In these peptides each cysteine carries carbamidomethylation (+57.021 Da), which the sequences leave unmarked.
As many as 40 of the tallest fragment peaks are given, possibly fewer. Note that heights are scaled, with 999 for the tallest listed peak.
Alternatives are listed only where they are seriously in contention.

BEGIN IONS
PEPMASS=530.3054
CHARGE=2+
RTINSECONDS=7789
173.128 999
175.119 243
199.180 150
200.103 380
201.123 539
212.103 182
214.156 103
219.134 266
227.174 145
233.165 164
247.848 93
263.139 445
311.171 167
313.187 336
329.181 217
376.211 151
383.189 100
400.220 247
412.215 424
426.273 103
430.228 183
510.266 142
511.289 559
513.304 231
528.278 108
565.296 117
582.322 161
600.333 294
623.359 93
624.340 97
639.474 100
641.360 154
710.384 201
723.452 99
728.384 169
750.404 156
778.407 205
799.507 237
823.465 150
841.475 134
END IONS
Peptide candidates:
1. SIQTVAQLLS - very high
Modified residues: none | Elemental formula: C46H82N12O16 | Theoretical neutral mass: 1058.5972 Da | Mass error: -0.9 ppm | From protein: tRNA (guanine-N(7)-)-methyltransferase (trmB, O66479) | Residues: 288-297 | Precursor neutral mass: 1058.596 Da
Peak assignments: {"a2": 173.128, "internal-LL-CO": 199.180, "internal-AQ": 200.103, "b2": 201.123, "y2": 219.134, "internal-LL": 227.174, "b3-H2O": 311.171, "internal-AQL": 313.187, "b3": 329.181, "internal-QTVA": 400.220, "b4-H2O": 412.215, "b4": 430.228, "b5-H2O": 511.289, "y5-H2O": 513.304, "b6-H2O": 582.322, "b6": 600.333, "b7-H2O": 710.384, "b7": 728.384, "b8-H2O": 823.465, "b8": 841.475}

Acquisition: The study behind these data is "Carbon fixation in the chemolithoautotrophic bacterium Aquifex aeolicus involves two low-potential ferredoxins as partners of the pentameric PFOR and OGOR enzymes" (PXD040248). The biological source of the sample is Aquifex aeolicus. The sample: strain: VF5; material: cells; medium: SME mineral medium with H2/CO2 and thiosulfate; time: late exponential phase; extract: soluble fraction. Digestion was done with trypsin. Tandem mass spectra were obtained on Q Exactive by means of HCD fragmentation.